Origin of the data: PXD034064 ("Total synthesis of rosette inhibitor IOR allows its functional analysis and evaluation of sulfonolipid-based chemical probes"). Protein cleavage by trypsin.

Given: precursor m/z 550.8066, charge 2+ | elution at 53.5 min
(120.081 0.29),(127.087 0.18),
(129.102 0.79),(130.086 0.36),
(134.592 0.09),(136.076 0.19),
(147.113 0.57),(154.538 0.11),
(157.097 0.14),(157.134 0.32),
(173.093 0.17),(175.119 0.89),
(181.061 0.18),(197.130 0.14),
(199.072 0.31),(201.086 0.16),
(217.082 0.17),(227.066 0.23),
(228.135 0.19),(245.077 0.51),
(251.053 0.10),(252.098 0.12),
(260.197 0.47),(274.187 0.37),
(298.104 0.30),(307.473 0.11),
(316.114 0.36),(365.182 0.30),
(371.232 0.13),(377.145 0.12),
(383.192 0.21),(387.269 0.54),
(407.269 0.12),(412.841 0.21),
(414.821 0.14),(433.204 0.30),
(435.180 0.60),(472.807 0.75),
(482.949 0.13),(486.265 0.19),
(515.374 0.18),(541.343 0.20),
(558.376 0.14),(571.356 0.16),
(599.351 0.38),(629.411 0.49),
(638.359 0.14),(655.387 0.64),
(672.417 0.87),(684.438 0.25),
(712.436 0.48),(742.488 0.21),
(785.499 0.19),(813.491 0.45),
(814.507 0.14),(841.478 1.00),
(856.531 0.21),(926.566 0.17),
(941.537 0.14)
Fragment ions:
175.12: y1
274.19: y2
387.27: y3
558.38: y4
672.42: y5
785.50: y6
856.53: y7
245.08: b2
316.11: b3
541.34: y4-17
655.39: y5-17
227.07: b2-18
298.10: b3-18
217.08: a2
Top candidate: EDAINK(+43.01)LVR
Conf.: high, 90%
Calculated monoisotopic mass: 1099.5986 Da; Error: +0.1 ppm; Source protein: Ribosomal protein L7 (PTSG_04333, F2U889); Protein positions: 232-240; Stretches of unproven order: E1-D2